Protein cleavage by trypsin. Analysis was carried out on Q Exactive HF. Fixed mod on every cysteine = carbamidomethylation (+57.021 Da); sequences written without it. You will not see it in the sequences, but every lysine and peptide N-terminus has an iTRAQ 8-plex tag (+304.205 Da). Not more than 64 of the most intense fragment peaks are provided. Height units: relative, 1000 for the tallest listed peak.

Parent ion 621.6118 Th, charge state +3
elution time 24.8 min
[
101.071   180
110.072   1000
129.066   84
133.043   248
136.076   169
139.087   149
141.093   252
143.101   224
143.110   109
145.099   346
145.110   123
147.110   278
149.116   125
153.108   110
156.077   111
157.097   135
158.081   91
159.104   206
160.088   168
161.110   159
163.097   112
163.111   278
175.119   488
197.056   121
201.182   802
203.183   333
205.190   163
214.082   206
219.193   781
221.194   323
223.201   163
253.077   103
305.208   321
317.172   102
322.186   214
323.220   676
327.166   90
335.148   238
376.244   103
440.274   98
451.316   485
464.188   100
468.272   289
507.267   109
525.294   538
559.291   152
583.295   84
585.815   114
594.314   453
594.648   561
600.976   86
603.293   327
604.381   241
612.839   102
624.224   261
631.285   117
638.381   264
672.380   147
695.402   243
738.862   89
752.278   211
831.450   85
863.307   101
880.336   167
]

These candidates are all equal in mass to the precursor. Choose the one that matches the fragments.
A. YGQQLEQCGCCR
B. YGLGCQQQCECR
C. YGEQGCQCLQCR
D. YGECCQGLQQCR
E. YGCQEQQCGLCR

Candidate B: YGLGCQQQCECR. b and y ions matched: 4 for A, 10 for B, 4 for C, 4 for D and 4 for E.

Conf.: secure
Explained peaks:
* 175.119 = y1 +R
* 335.148 = y2 +C
* 464.188 = y3 +E
* 624.224 = y4 +C
* 752.278 = y5 +Q
* 880.336 = y6 +Q
* 468.272 = b1 +Y
* 525.294 = b2 +G
* 638.381 = b3 +L
* 695.402 = b4 +G
* 863.307 = y6-NH3
* 440.274 = a1
* 101.071 = imm Q
* 133.043 = imm C(cam)
* 136.076 = imm Y